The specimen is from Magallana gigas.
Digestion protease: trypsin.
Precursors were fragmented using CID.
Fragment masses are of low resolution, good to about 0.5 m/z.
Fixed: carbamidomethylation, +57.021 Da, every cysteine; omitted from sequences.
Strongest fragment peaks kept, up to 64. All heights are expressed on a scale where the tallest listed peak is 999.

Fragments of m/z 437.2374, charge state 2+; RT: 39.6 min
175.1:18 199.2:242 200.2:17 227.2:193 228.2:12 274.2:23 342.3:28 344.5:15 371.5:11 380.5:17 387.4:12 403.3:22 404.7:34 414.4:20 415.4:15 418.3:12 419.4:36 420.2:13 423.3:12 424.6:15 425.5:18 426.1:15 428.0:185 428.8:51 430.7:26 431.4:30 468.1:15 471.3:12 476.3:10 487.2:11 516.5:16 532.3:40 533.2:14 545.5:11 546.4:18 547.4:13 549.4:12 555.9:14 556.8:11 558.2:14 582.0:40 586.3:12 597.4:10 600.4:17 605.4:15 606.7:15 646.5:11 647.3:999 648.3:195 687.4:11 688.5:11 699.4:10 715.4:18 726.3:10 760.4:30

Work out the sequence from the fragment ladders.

A precursor at m/z 437.2374 with charge 2+ means a neutral mass of 872.460 Da.

y ladder (C-terminus first), start = water + proton (19.018):
y2 274.2: +255.2 = a gap that may be R + V (this step gives no order)
y3 403.3: +129.1 = E
y4 532.3: +129.0 = E
y5 647.3: +115.0 = D
y6 760.4: +113.1 = L/I
Remainder from the last y ion to MH+: 113.1 = L/I

b ladder, read from the N-terminal end, beginning with a proton (1.007):
b2 227.2: +226.2 = a gap that may be E + P, or L/I + L/I (this step gives no order)
b3 342.3: +115.1 = D

The steps fix LLDEE[255.2], where a mass stands for residues that they leave open. I and L are not distinguished.

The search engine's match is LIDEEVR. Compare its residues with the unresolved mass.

The gap of 255.2 is VR, calculated 255.170.
The peptide's calculated mass is 872.460 Da.

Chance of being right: 99%
Assigned peaks: 647.3 [y5], 199.2 [a2], 648.3 [y5 isotope], 227.2 [b2], 428.0 [p-H2O^2], 532.3 [y4], 760.4 [y6], 342.3 [b3], 274.2 [y2], 403.3 [y3], 533.2 [y4 isotope]